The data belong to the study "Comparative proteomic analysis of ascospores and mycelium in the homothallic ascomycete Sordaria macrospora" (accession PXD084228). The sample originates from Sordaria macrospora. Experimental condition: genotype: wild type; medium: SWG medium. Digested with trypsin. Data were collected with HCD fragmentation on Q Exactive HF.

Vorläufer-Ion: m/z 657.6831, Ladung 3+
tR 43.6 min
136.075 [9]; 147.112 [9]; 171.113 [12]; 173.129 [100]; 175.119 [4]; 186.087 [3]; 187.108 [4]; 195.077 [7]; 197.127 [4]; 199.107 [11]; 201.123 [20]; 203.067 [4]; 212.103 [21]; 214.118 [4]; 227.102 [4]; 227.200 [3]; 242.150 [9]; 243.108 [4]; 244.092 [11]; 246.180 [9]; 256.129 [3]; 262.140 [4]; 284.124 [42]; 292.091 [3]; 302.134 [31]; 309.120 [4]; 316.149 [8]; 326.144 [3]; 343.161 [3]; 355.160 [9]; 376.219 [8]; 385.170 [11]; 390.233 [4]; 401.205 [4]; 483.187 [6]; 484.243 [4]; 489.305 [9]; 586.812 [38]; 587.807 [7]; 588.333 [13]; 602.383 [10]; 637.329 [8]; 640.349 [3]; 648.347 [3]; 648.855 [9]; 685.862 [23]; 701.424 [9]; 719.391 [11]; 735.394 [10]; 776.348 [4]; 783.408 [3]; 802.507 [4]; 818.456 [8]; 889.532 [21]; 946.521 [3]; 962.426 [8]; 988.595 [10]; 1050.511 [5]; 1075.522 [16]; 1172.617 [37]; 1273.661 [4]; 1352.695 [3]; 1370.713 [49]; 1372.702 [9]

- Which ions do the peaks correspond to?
  147.112 -> y1, 262.140 -> y2, 390.233 -> y3, 719.391 -> y6, 818.456 -> y7, 946.521 -> y8, 1172.617 -> y10, 586.812 -> y10(2+), 1273.661 -> y11, 637.329 -> y11(2+), 1370.713 -> y12, 685.862 -> y12(2+), 735.394 -> y13(2+), 201.123 -> b2, 316.149 -> b3, 187.108 -> y3-NH3(2+), 1352.695 -> y12-H2O, 385.170 -> b4-H2O, 484.243 -> b5-H2O, 173.129 -> a2, 171.113 -> PT-CO internal, 197.127 -> VP internal, 199.107 -> PT internal, 203.067 -> DS internal, 227.102 -> PE internal, 284.124 -> VDS-H2O internal, 302.134 -> VDS internal, 355.160 -> PEQ internal, 401.205 -> VDSV internal

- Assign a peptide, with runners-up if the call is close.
  TVDSVVPTPEQVSELKDK
Match confidence: 99%

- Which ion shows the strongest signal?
  That's a2 at m/z 173.129, in other words the first 2 residues (TV), charge 1+, minus CO.

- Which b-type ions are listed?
  b2 and b3.